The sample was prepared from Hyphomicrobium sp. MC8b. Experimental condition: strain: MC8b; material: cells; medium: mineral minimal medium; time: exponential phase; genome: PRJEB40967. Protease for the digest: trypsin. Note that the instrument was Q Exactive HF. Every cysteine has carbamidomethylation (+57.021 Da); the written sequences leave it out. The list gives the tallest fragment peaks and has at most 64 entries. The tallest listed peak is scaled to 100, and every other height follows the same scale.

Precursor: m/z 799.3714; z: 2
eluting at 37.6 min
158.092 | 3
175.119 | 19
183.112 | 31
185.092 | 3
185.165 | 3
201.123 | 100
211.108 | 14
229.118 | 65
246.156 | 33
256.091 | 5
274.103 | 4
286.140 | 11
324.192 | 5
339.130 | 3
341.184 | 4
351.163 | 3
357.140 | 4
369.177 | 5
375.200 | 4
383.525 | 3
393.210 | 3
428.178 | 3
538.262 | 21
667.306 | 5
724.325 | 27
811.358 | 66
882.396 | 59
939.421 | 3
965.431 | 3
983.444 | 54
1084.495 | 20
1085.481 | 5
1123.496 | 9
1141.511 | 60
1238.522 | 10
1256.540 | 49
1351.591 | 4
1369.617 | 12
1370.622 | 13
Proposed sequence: EVLDGTTASGEYEAR
Estimated confidence: confident
Elemental formula: C66H104N18O28
Monoisotopic mass: 1596.7267 Da
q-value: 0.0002
Neutral mass: 1596.728 Da
Stretches of unproven order: E1-V2
Peaks accounted for: y1-NH3 158.092, y1 175.119, a2 201.123, b2-H2O 211.108, b2 229.118, y2 246.156, int(DGT-H2O) 256.091, int(DGT) 274.103, int(LDG) 286.140, b3-H2O 324.192, y3 375.200, y4 538.262, y5 667.306, y6 724.325, y7 811.358, y8 882.396, y9-H2O 965.431, y9 983.444, y10 1084.495, y11-H2O 1123.496, y11 1141.511, y12-H2O 1238.522, y12 1256.540, y13 1369.617, y13 iso1 1370.622